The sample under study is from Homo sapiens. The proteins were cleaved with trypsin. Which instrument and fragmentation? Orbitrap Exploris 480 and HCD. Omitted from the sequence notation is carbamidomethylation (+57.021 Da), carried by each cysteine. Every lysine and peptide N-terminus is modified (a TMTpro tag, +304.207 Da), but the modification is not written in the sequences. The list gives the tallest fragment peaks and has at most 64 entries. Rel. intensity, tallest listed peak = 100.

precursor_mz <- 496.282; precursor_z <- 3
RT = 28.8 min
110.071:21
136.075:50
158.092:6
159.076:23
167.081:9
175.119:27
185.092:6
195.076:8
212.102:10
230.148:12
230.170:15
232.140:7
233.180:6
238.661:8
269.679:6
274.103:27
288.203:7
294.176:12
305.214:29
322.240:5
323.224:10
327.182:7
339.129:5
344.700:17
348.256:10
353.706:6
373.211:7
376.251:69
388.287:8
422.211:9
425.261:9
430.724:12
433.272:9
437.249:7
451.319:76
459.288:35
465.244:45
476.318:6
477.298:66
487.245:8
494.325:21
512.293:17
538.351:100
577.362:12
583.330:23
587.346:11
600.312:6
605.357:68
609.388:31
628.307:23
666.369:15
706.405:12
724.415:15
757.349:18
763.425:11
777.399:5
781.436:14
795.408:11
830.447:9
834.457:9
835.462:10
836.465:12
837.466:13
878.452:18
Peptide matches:
#1 ATQTGDASK, 99%
Elemental formula: C50[13C]14H109N13[15N]4O22
Calculated mass: 1485.8284 Da
Share of listed intensity explained: 53%
Bonds covered: 8 of 8
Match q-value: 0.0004
Protein: Filamin-B (FLNB, O75369)
Protein's organism: Homo sapiens
Observed mass: 1485.824 Da
Residues the ladder does not order: none
What each peak is: 159.08: int TG, 269.68: y2(2+), 274.10: int TGD, 305.21: whole tag, 348.26: a1, 353.71: y4-18(2+), 376.25: b1, 451.32: y1, 459.29: b2-18, 477.30: b2, 538.35: y2, 577.36: a3, 587.35: b3-18, 605.36: b3, 609.39: y3, 706.41: b4, 724.42: y4, 763.43: b5, 781.44: y5, 878.45: b6